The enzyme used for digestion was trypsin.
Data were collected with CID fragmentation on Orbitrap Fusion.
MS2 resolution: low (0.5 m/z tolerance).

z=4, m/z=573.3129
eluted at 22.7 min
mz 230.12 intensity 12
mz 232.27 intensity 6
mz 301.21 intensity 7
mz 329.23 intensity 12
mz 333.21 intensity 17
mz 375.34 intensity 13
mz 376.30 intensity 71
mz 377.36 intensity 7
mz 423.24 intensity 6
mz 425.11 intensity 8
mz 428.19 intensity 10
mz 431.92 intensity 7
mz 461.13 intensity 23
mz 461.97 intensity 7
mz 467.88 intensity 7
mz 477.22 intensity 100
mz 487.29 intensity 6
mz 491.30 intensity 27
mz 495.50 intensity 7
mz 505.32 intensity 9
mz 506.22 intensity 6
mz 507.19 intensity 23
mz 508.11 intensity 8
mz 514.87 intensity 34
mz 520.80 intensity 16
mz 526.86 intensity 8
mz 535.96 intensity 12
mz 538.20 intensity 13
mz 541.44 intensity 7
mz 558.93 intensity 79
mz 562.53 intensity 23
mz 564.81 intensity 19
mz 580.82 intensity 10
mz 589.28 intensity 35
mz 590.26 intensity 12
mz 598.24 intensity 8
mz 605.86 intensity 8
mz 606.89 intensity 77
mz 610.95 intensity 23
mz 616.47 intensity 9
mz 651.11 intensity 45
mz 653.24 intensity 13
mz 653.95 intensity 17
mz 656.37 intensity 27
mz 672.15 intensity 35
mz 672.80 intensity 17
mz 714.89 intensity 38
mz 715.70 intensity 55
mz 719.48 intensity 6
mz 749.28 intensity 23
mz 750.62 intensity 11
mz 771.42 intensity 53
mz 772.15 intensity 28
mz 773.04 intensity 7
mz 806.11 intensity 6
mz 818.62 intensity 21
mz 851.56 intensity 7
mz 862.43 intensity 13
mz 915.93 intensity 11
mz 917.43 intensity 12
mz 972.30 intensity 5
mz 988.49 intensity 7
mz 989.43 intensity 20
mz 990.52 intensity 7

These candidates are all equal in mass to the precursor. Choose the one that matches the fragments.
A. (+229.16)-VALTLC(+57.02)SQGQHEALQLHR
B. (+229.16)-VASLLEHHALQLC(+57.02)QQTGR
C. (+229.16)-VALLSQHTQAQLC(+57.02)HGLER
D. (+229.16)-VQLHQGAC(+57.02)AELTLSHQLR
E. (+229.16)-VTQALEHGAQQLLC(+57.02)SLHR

Which one? B, (+229.16)-VASLLEHHALQLC(+57.02)QQTGR.

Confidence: secure
Interpreted peaks: 232.27 -> y2, 333.21 -> y3, 461.13 -> y4, 589.28 -> y5, 749.28 -> y6, 375.34 -> y6(2+), 862.43 -> y7, 656.37 -> y11(2+), 526.86 -> y13(3+), 329.23 -> b1, 487.29 -> b3, 558.93 -> b8(2+), 651.11 -> b10(2+), 714.89 -> b11(2+), 477.22 -> b11(3+), 771.42 -> b12(2+), 514.87 -> b12(3+), 851.56 -> b13(2+), 915.93 -> b14(2+), 610.95 -> b14(3+), 301.21 -> a1, 461.97 -> y4 iso1, 590.26 -> y5 iso1